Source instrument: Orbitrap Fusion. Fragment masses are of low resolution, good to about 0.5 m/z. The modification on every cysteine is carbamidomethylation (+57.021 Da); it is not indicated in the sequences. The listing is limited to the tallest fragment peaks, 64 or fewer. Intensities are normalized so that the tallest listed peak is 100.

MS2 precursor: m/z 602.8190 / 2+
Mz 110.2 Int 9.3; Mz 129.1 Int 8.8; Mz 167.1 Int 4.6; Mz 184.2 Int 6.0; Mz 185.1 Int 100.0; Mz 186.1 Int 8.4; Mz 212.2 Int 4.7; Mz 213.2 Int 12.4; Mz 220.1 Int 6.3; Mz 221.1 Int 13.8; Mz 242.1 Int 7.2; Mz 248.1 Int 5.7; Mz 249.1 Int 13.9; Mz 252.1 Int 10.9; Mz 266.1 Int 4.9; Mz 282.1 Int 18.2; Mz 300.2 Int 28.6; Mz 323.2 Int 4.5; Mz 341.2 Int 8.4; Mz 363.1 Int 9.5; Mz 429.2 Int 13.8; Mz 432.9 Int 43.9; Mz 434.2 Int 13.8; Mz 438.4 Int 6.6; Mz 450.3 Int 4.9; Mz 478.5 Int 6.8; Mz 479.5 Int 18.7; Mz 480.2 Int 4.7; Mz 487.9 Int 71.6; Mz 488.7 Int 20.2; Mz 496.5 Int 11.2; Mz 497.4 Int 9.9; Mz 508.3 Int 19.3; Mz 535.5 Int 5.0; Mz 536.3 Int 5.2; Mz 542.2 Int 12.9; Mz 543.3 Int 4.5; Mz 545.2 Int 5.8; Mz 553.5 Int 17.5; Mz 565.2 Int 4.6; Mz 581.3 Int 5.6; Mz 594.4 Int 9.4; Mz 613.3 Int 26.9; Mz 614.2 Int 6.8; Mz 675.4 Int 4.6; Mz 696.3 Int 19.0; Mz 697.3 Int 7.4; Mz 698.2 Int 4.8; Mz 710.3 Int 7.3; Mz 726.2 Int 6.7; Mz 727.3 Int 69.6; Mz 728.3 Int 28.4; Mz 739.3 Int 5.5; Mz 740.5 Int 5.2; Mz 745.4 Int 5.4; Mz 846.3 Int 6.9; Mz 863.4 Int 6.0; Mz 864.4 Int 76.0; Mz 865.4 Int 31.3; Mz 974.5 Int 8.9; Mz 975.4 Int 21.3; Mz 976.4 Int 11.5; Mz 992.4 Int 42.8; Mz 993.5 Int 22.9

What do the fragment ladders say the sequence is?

For the precursor at m/z 602.8190 in charge state 2+, the neutral mass is 1203.623 Da.

y series, reading in from the C-terminus, initial value water plus a proton (19.018):
y 300.2: +281.2 = an unresolved gap
y 429.2: +129.0 = E
y 542.2: +113.0 = L/I
y 613.3: +71.1 = A
y 727.3: +114.0 = N
y 864.4: +137.1 = H
y 992.4: +128.0 = K/Q
The whole peptide (MH+) lies 212.2 above the last y ion, matching possibly D + P, or L/I + V (order not shown)

b series, N-terminal residue first, counted from a proton (1.007):
b2 213.2: +212.2 = possibly D + P, or L/I + V (order not shown)
b3 341.2: +128.0 = K/Q

Combined: [212.2](K/Q)HNALE[281.2]. These steps give only the mass of each gap. Each L may be isoleucine.

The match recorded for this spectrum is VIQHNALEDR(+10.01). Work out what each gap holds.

VI weighs 212.152, for the gap of 212.2.
DR(+10.01) weighs 281.136, for the gap of 281.2.
Whole peptide: calculated 1203.624 Da, measured 1203.623.

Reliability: 0.99
Annotation: [(300.2, "y2"), (429.2, "y3"), (542.2, "y4"), (613.3, "y5"), (727.3, "y6"), (864.4, "y7"), (432.9, "y7++"), (992.4, "y8"), (553.5, "y9++"), (213.2, "b2"), (341.2, "b3"), (167.1, "y1-H2O"), (282.1, "y2-H2O"), (710.3, "y6-NH3"), (846.3, "y7-H2O"), (974.5, "y8-H2O"), (975.4, "y8-NH3"), (487.9, "y8-H2O++"), (323.2, "b3-H2O"), (450.3, "a4"), (185.1, "y1 or a2"), (543.3, "y4 isotope"), (614.2, "y5 isotope"), (728.3, "y6 isotope"), (865.4, "y7 isotope"), (976.4, "y8-NH3 isotope"), (993.5, "y8 isotope")]